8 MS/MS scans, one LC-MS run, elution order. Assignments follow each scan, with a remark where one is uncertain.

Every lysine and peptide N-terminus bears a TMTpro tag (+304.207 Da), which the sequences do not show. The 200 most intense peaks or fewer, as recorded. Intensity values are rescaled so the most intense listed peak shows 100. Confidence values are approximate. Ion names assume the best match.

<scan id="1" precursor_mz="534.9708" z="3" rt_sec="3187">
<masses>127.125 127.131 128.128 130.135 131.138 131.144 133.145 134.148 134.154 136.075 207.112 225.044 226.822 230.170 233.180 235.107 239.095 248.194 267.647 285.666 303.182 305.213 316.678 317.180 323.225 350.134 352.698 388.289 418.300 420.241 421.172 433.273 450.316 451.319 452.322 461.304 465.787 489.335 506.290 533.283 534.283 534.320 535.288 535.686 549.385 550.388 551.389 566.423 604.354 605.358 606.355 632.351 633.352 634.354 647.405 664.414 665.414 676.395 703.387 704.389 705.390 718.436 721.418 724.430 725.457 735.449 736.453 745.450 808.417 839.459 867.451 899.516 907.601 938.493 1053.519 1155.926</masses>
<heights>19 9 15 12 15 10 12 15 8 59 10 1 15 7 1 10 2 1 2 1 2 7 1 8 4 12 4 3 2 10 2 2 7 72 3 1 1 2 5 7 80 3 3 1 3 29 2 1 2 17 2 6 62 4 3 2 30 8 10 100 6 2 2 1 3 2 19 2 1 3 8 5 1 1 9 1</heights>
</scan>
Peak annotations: 127.125 -> reporter | 127.131 -> reporter | 128.128 -> reporter | 130.135 -> reporter | 131.138 -> reporter | 131.144 -> reporter | 133.145 -> reporter | 134.148 -> reporter | 134.154 -> reporter | 136.075 -> imm Y | 207.112 -> internal AY-CO | 235.107 -> internal AY | 305.213 -> whole tag | 350.134 -> internal YAD | 420.241 -> b1 | 421.172 -> internal AYAD | 451.319 -> y1 | 452.322 -> y1 iso1 | 506.290 -> a2 | 550.388 -> y2 | 551.389 -> y2 iso1 | 605.358 -> a3 | 633.352 -> b3 | 634.354 -> b3 iso1 | 647.405 -> y3-H2O | 665.414 -> y3 | 676.395 -> a4 | 704.389 -> b4 | 705.390 -> b4 iso1 | 718.436 -> y4-H2O | 736.453 -> y4 | 839.459 -> a5 | 867.451 -> b5 | 899.516 -> y5 | 938.493 -> b6 | 1053.519 -> b7
Rank 1: DNVAYADVK
Estimated confidence: almost certain
From protein: Protein translocase subunit SecD (secD, Q6MKZ2) | Residues whose order the peaks leave open: N2-V3

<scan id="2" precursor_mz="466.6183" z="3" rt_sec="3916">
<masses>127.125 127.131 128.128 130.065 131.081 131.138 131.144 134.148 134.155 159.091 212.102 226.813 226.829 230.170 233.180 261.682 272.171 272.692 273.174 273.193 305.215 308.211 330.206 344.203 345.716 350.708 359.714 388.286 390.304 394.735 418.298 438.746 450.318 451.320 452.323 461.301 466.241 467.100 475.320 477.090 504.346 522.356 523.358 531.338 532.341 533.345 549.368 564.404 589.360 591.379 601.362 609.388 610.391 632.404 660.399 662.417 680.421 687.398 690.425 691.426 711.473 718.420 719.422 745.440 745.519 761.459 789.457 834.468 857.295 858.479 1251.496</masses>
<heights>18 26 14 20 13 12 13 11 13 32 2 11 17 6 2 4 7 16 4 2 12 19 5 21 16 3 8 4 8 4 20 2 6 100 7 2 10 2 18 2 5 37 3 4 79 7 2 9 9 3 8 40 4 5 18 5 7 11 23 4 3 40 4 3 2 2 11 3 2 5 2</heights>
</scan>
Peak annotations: 127.125 -> reporter | 127.131 -> reporter | 128.128 -> reporter | 131.138 -> reporter | 131.144 -> reporter | 134.148 -> reporter | 134.155 -> reporter | 159.091 -> imm W | 261.682 -> y2^2 | 305.215 -> whole tag | 390.304 -> a1 | 418.298 -> b1 | 451.320 -> y1 | 452.323 -> y1 iso1 | 475.320 -> b2 | 504.346 -> a3 | 522.356 -> y2 | 523.358 -> y2 iso1 | 532.341 -> b3 | 533.345 -> b3 iso1 | 591.379 -> y3-H2O | 609.388 -> y3 | 610.391 -> y3 iso1 | 662.417 -> y4-H2O | 680.421 -> y4 | 690.425 -> a4 | 691.426 -> a4 iso1 | 718.420 -> b4 | 719.422 -> b4 iso1 | 761.459 -> a5 | 789.457 -> b5 | 858.479 -> b6-H2O
Rank 1: LGGWASAK
Estimated confidence: almost certain
From protein: Aconitate hydratase A (leuC, Q6MJJ3) | Residues whose order the peaks leave open: none

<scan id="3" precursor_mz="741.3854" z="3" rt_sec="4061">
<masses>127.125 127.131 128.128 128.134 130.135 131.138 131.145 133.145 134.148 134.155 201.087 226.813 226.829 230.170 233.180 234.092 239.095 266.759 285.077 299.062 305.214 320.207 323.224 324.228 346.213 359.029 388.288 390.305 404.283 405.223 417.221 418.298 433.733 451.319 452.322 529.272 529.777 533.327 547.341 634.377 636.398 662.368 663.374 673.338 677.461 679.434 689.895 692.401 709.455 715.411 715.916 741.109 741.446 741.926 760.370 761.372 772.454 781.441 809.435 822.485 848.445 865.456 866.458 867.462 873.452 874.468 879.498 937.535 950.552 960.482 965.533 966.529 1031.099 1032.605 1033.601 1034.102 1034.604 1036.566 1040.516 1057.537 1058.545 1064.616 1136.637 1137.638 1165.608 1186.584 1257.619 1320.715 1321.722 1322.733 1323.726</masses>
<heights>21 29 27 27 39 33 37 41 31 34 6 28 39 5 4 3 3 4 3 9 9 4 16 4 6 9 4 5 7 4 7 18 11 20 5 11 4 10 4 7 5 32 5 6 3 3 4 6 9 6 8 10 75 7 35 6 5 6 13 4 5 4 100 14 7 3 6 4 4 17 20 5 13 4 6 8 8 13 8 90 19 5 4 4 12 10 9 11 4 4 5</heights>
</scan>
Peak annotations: 127.125 -> reporter | 127.131 -> reporter | 128.128 -> reporter | 128.134 -> reporter | 130.135 -> reporter | 131.138 -> reporter | 131.145 -> reporter | 133.145 -> reporter | 134.148 -> reporter | 134.155 -> reporter | 201.087 -> internal AE | 305.214 -> whole tag | 390.305 -> a1 | 417.221 -> y4 | 418.298 -> b1 | 529.272 -> y10^2 | 529.777 -> y10^2 iso1 | 533.327 -> b2 | 634.377 -> a3 | 662.368 -> b3 | 663.374 -> b3 iso1 | 673.338 -> y6 | 760.370 -> y7 | 761.372 -> y7 iso1 | 781.441 -> a4 | 809.435 -> b4 | 848.445 -> b5-H2O | 866.458 -> b5 | 867.462 -> b5 iso1 | 873.452 -> y8 | 937.535 -> a6 | 960.482 -> y9 | 965.533 -> b6 | 966.529 -> b6 iso1 | 1036.566 -> b7 | 1040.516 -> y10-NH3 | 1057.537 -> y10 | 1058.545 -> y10 iso1 | 1165.608 -> b8 | 1186.584 -> y11 | 1257.619 -> y12
Rank 1: IDEFGVAEPSISQQGANR
Estimated confidence: almost certain
From protein: Protein translocase subunit SecD (secD, Q6MKZ2) | Residues whose order the peaks leave open: G15-R18

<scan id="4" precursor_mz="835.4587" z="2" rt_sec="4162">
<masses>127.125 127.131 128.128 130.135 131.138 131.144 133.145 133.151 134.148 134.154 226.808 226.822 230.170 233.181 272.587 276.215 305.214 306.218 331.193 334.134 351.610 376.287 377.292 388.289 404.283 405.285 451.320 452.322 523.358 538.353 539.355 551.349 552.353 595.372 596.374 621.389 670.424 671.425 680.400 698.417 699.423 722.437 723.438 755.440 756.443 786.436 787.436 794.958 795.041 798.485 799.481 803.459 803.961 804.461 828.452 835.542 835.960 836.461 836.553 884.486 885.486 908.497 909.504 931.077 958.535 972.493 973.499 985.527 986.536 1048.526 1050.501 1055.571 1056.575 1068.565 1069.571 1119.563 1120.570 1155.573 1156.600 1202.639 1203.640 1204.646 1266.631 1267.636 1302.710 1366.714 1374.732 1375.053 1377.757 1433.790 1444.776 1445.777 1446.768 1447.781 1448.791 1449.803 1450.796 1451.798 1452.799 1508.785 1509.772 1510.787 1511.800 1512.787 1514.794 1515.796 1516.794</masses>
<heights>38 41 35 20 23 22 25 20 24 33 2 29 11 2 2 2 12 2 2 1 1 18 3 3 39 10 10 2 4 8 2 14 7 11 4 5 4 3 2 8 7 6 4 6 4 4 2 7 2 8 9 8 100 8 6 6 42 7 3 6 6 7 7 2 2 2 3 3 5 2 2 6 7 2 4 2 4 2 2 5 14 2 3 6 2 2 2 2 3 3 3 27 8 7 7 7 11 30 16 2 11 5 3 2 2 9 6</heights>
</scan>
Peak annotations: 127.125 -> reporter | 127.131 -> reporter | 128.128 -> reporter | 130.135 -> reporter | 131.138 -> reporter | 131.144 -> reporter | 133.145 -> reporter | 133.151 -> reporter | 134.148 -> reporter | 134.154 -> reporter | 305.214 -> whole tag | 306.218 -> whole tag iso1 | 376.287 -> a1 | 377.292 -> a1 iso1 | 404.283 -> b1 | 405.285 -> b1 iso1 | 451.320 -> y1 | 452.322 -> y1 iso1 | 523.358 -> a2 | 538.353 -> y2 | 539.355 -> y2 iso1 | 551.349 -> b2 | 552.353 -> b2 iso1 | 621.389 -> y3-CH4SO | 670.424 -> a3 | 671.425 -> a3 iso1 | 680.400 -> b3-H2O | 698.417 -> b3 | 699.423 -> b3 iso1 | 722.437 -> y4-CH4SO | 723.438 -> y4-CH4SO iso1 | 755.440 -> b4 | 756.443 -> b4 iso1 | 786.436 -> y4 | 787.436 -> y4 iso1 | 803.459 -> precursor-CH4SO^2 | 884.486 -> b5 | 885.486 -> b5 iso1 | 908.497 -> y6-CH4SO | 909.504 -> y6-CH4SO iso1 | 972.493 -> y6 | 985.527 -> b6 | 1055.571 -> y7-CH4SO | 1056.575 -> y7-CH4SO iso1 | 1068.565 -> b7-CH4SO | 1119.563 -> y7 | 1202.639 -> y8-CH4SO | 1266.631 -> y8
Rank 1: VFFGETM(ox)SK
Estimated confidence: almost certain
From protein: ABC transporter, substrate binding protein (appA, Q6ML31) | Residues whose order the peaks leave open: none

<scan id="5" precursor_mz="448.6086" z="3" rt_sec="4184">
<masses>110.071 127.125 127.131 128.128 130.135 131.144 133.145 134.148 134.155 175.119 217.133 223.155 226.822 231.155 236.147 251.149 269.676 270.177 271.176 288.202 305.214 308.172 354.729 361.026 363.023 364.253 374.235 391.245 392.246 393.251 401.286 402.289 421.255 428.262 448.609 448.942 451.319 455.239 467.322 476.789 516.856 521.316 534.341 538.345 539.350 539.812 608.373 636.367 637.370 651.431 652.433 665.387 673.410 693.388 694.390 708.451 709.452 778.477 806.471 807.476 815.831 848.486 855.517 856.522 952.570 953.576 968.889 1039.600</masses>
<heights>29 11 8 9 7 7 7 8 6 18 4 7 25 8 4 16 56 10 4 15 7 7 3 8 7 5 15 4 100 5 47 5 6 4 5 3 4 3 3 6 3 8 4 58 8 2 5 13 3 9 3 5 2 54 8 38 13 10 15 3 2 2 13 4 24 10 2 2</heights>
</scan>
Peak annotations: 110.071 -> imm H | 127.125 -> reporter | 127.131 -> reporter | 128.128 -> reporter | 130.135 -> reporter | 131.144 -> reporter | 133.145 -> reporter | 134.148 -> reporter | 134.155 -> reporter | 175.119 -> y1 | 223.155 -> internal IH-CO | 251.149 -> internal IH | 269.676 -> y4^2 | 270.177 -> y4^2 iso1 | 271.176 -> y2-NH3 | 288.202 -> y2 | 305.214 -> whole tag | 308.172 -> internal GIH | 354.729 -> y6^2 | 364.253 -> a1 | 392.246 -> b1 | 393.251 -> b1 iso1 | 401.286 -> y3 | 402.289 -> y3 iso1 | 421.255 -> internal GIHL | 428.262 -> y7^2 | 448.609 -> precursor^3 | 448.942 -> precursor^3 iso1 | 455.239 -> internal FGIH | 476.789 -> y8^2 | 521.316 -> y4-NH3 | 538.345 -> y4 | 539.350 -> y4 iso1 | 608.373 -> a3 | 636.367 -> b3 | 637.370 -> b3 iso1 | 651.431 -> y5 | 652.433 -> y5 iso1 | 693.388 -> b4 | 694.390 -> b4 iso1 | 708.451 -> y6 | 709.452 -> y6 iso1 | 778.477 -> a5 | 806.471 -> b5 | 807.476 -> b5 iso1 | 855.517 -> y7 | 856.522 -> y7 iso1 | 952.570 -> y8 | 953.576 -> y8 iso1
Rank 1: SPFGIHLIR
Estimated confidence: almost certain
From protein: peptidylprolyl isomerase (ppiC, Q6MRQ6) | Residues whose order the peaks leave open: none

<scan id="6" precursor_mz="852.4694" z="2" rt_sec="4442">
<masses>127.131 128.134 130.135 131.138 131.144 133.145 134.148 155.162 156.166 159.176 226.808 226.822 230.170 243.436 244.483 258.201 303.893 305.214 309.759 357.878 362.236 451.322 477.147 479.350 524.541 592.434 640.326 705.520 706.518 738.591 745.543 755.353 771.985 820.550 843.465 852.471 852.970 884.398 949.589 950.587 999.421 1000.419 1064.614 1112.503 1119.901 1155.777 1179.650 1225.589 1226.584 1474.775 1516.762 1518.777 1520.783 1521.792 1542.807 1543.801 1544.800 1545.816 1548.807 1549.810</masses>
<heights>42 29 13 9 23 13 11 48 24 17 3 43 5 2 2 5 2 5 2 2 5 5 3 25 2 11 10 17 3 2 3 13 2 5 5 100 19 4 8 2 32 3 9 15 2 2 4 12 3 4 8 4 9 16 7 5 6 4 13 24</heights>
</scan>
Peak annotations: 127.131 -> reporter | 128.134 -> reporter | 130.135 -> reporter | 131.138 -> reporter | 131.144 -> reporter | 133.145 -> reporter | 134.148 -> reporter | 305.214 -> whole tag | 362.236 -> b1 | 451.322 -> y1 | 755.353 -> b4 | 843.465 -> precursor-H2O^2 | 852.471 -> precursor^2 | 852.970 -> precursor^2 iso1 | 949.589 -> y7 | 950.587 -> y7 iso1 | 1064.614 -> y8
Rank 1: GMM(ox)DAIASGVK
Estimated confidence: about even
Runners-up: GM(ox)MDAIASGVK [about even]
Localization is not certain.
From protein: Hydroxymethylglutaryl-CoA lyase (mvaB, Q6MHG9)

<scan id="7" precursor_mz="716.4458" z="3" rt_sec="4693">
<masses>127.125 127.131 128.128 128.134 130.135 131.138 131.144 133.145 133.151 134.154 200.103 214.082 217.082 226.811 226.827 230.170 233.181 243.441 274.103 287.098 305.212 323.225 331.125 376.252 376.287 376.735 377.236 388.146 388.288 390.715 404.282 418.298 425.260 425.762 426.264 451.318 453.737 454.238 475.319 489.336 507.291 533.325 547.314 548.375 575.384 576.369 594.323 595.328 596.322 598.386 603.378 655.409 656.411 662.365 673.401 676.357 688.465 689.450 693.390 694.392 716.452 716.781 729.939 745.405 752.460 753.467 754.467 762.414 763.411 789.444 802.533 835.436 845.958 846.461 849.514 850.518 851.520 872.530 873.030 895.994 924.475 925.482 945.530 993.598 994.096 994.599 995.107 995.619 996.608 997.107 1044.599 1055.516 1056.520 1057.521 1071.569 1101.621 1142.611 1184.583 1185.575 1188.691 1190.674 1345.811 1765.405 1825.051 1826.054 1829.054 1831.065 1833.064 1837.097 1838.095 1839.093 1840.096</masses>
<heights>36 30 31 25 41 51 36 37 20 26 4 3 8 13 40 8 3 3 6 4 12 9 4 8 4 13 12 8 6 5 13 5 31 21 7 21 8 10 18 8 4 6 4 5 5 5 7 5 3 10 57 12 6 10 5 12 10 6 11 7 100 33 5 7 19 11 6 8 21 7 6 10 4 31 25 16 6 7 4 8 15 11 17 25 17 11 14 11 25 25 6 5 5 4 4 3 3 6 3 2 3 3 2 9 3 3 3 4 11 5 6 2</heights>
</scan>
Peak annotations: 127.125 -> reporter | 127.131 -> reporter | 128.128 -> reporter | 128.134 -> reporter | 130.135 -> reporter | 131.138 -> reporter | 131.144 -> reporter | 133.145 -> reporter | 133.151 -> reporter | 134.154 -> reporter | 305.212 -> whole tag | 376.287 -> a1 | 404.282 -> b1 | 451.318 -> y1 | 475.319 -> b2 | 548.375 -> a3 | 576.369 -> b3 | 598.386 -> y2 | 673.401 -> y6^2 | 689.450 -> b4 | 729.939 -> y7^2 | 802.533 -> b5 | 872.530 -> y10^2 | 873.030 -> y10^2 iso1
Rank 1: VATLLGEKEFK
Estimated confidence: highly likely
From protein: Soluble lytic murein transglycosylase (Bd2711, Q6MJQ8) | Residues whose order the peaks leave open: G6-E9
Another precursor seems to contribute: MASVSSGMQLPPGFK, charge 3, m/z 715.73; its peaks: 507.291 -> b2 | 594.323 -> b3 | 655.409 -> y3 | 693.390 -> b4 | 752.460 -> y4 | 849.514 -> y5 | 924.475 -> b7 | 1055.516 -> b8

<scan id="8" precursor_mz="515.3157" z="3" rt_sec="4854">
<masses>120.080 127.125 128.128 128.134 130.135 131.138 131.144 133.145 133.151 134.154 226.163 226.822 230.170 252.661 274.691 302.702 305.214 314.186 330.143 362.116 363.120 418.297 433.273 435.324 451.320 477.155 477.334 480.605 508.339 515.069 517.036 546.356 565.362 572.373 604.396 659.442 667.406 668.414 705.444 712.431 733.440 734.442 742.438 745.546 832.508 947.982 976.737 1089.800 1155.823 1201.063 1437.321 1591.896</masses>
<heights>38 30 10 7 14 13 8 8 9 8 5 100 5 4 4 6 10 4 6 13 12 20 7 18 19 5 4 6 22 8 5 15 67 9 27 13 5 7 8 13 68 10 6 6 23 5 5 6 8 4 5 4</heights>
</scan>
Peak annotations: 120.080 -> imm F | 127.125 -> reporter | 128.128 -> reporter | 128.134 -> reporter | 130.135 -> reporter | 131.138 -> reporter | 131.144 -> reporter | 133.145 -> reporter | 133.151 -> reporter | 134.154 -> reporter | 226.163 -> y1^2 | 305.214 -> whole tag | 314.186 -> y5^3 | 451.320 -> y1 | 477.334 -> a2 | 565.362 -> y2 | 604.396 -> b3 | 712.431 -> y3 | 832.508 -> b5
Rank 1: TVVDLFNK
Estimated confidence: highly likely
Residues whose order the peaks leave open: T1-V3, D4-L5

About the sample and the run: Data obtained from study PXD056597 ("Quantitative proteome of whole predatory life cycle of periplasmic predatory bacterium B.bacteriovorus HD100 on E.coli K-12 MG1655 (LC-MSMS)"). Sample origin: Bdellovibrio bacteriovorus HD100. Sample conditions: strain: HD100 and K-12 MG1655; material: cell pellet; genotype: wild type; medium: Ca/HEPES buffer. Enzyme used for proteolysis: trypsin. The measurements were made on Orbitrap Fusion Lumos.